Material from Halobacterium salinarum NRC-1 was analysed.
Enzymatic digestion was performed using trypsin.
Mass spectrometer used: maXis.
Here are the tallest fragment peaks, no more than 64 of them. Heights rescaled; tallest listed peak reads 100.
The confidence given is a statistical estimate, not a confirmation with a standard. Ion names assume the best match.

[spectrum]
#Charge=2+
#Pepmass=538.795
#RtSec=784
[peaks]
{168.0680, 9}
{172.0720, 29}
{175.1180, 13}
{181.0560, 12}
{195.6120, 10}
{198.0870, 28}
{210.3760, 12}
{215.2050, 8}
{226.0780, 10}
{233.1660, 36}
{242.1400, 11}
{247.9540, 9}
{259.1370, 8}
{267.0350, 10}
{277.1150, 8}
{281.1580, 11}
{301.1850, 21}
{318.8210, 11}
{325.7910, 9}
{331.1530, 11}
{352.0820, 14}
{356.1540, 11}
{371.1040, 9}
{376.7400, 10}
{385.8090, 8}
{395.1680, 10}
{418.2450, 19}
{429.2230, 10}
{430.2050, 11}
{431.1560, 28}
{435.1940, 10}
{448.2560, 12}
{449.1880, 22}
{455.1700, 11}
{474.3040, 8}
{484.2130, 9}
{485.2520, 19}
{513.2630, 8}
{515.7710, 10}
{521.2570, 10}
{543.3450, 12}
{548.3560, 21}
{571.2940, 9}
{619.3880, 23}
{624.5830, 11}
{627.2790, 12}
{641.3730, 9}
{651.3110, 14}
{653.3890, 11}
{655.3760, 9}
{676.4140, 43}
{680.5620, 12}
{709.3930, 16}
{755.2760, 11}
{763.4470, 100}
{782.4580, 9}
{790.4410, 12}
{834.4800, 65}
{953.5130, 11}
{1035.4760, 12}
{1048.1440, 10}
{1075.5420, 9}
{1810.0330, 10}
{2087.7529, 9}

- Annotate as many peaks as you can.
  172.0720: b2+; 175.1180: y1+; 226.0780: b3-NH3+; 418.2450: y3-NH3+; 548.3560: y4+; 619.3880: y5+; 676.4140: y6+; 763.4470: y7+; 834.4800: y8+

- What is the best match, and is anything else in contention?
  GNAASGALFLR (confident, 99%)